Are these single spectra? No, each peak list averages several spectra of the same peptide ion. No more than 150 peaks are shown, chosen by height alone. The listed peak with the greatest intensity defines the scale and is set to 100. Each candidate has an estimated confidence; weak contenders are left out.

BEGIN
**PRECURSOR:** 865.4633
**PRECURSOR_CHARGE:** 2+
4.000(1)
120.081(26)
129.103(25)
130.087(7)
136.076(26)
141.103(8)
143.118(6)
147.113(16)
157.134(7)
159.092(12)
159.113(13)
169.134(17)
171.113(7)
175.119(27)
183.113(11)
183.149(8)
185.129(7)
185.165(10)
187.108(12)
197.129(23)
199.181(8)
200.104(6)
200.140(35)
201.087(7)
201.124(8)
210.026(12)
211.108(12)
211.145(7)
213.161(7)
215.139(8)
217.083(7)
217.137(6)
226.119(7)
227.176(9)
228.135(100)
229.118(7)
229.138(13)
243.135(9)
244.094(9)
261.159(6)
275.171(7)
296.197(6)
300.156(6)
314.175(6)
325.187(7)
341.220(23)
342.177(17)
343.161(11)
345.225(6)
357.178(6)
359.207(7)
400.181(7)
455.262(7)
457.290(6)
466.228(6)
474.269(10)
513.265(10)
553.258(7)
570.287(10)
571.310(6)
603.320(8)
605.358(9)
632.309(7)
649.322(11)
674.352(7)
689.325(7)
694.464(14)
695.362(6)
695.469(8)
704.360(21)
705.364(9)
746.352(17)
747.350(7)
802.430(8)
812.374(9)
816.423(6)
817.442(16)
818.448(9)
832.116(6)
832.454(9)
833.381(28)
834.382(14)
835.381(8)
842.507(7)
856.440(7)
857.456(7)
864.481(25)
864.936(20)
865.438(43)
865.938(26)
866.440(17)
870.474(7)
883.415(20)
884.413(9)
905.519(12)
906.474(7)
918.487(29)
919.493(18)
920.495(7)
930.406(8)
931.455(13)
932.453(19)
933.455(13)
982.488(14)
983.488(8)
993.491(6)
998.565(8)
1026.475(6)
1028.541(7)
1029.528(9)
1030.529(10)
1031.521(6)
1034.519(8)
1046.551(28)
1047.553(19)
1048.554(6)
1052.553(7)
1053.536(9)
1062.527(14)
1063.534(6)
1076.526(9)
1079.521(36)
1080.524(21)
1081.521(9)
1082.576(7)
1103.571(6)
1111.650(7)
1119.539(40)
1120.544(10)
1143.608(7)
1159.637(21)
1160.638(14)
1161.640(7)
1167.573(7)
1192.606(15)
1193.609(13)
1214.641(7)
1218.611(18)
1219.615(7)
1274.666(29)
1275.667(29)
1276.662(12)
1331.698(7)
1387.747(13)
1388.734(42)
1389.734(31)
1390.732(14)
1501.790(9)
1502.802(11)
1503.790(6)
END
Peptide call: LN[+0.9840]IPVIFVSGGPMEAGK
How sure: 0.99
Stretches of unproven order: L1-N2, P4-V5, P12-E14, A15-G16
Fragment assignments: immonium F (120.081) | y1-H2O (129.103) | y1-NH3 (130.087) | y1 (147.113) | y2-NH3 (187.108) | a2 (201.124) | b2-H2O (211.108) | b2 (229.118) | y3 (275.171) | y6 (632.309) | y7 (689.325) | y8 (746.352) | y8 13C (747.350) | y9 (833.381) | y9 13C (834.382) | y9 13C2 (835.381) | y10 (932.453) | y10 13C (933.455) | y11 (1079.521) | y11 13C (1080.524) | y11 13C2 (1081.521) | y12 (1192.606) | y12 13C (1193.609) | y14 (1388.734) | y14 13C (1389.734) | y14 13C2 (1390.732)

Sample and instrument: The sample was sourced from Escherichia coli. Frag. method: HCD.